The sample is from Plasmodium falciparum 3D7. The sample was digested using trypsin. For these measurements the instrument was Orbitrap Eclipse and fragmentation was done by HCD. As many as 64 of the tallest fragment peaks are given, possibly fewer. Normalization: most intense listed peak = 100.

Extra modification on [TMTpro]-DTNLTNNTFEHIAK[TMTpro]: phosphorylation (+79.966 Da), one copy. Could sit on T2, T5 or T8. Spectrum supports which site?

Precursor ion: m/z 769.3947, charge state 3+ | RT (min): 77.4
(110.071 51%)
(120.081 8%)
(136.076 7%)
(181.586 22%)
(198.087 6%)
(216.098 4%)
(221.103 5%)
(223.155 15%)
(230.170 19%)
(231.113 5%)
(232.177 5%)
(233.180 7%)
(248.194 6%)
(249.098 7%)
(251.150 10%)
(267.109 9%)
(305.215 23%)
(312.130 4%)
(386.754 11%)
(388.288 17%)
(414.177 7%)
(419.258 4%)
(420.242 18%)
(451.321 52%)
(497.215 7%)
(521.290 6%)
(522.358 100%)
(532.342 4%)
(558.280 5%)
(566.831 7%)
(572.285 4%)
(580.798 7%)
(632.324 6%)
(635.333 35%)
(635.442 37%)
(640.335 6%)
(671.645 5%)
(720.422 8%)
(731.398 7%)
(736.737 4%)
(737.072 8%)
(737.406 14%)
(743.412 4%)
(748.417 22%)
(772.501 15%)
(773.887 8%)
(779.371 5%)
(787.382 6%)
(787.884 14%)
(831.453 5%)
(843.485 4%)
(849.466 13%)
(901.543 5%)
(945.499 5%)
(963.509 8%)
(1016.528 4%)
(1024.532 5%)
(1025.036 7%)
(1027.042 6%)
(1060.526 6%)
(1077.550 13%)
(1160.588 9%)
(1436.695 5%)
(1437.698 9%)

Checked against b5+ at 849.466, b6+ at 963.509 and b7+ at 1077.550: T8 fits, no fit for T5. When tested against b3+ at 635.333, b4+ at 748.417 and b5+ at 849.466, the placement at T8 holds and the placement at T2 does not. The modified site is T8, giving [TMTpro]-DTNLTNNT[Phospho]FEHIAK[TMTpro].

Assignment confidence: 0.99
Peak annotations: 110.071 [imm(H)], 120.081 [imm(F)], 198.087 [int TN-H2O], 216.098 [int TN], 223.155 [int HI-CO], 249.098 [int EH-H2O], 251.150 [int HI], 267.109 [int EH], 305.215 [cleaved tag], 386.754 [y4++], 414.177 [int FEH], 420.242 [b1+], 451.321 [y1+], 521.290 [b2+], 522.358 [y2+], 635.333 [b3+], 635.442 [y3+], 720.422 [a4+], 736.737 [precursor-H3PO4+++], 737.072 [precursor-H3PO4+++ isotope], 737.406 [precursor-H3PO4+++ 2nd isotope], 748.417 [b4+], 772.501 [y4+], 787.382 [b11-H3PO4++], 831.453 [b5-H2O+], 849.466 [b5+], 901.543 [y5+], 945.499 [b6-H2O+], 963.509 [b6+], 1060.526 [b7-NH3+], 1077.550 [b7+], 1160.588 [b8-H3PO4+], 1436.695 [b10-H3PO4+], 1437.698 [b10-H3PO4+ isotope]